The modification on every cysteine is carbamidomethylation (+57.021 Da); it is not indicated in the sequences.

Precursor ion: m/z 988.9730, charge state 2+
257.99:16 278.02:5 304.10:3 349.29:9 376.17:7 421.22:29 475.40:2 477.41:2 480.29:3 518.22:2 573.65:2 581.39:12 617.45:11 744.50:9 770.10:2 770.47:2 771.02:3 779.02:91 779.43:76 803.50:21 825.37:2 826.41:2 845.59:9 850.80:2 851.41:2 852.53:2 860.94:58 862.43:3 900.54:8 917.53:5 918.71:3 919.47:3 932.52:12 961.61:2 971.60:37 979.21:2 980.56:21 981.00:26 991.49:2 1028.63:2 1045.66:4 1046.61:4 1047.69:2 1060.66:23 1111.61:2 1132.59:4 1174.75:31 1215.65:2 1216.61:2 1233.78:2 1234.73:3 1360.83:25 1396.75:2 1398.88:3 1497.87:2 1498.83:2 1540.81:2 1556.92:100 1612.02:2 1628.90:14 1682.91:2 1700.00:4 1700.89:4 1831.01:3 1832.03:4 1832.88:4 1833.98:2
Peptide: AWYPVWNAGSTYTMAMK - firm
Modifications: none
Formula: C92H129N21O24S2
Theoretical neutral mass: 1975.8961 Da
Precursor error: +17.9 ppm
Observed mass: 1975.931 Da
Order not shown by the fragments: A1-W2, A8-G9
Peak assignments:
257.99 b2
349.29 y3
421.22 b3
480.29 y4
518.22 b4
581.39 y5
617.45 b5
744.50 y6
779.02 y14++
803.50 b6
845.59 y7
900.54 b7-NH3
917.53 b7
932.52 y8
971.60 b8-NH3 or y9-H2O
1028.63 b9-NH3
1045.66 b9
1060.66 y10
1132.59 b10
1174.75 y11
1215.65 b11-H2O
1233.78 b11
1360.83 y12
1396.75 b12
1497.87 b13
1498.83 b13 isotope
1556.92 y14
1628.90 b14
1700.00 b15
1700.89 b15 isotope
1831.01 b16
1832.03 b16 isotope

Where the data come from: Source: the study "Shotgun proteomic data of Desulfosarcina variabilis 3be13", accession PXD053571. Derived from Desulfosarcina variabilis str. Montpellier. Cleaved with trypsin. The experiment used Bruker Daltonics amaZon series as its mass spectrometer. Low-resolution MS/MS; allow 0.5 m/z on fragment masses.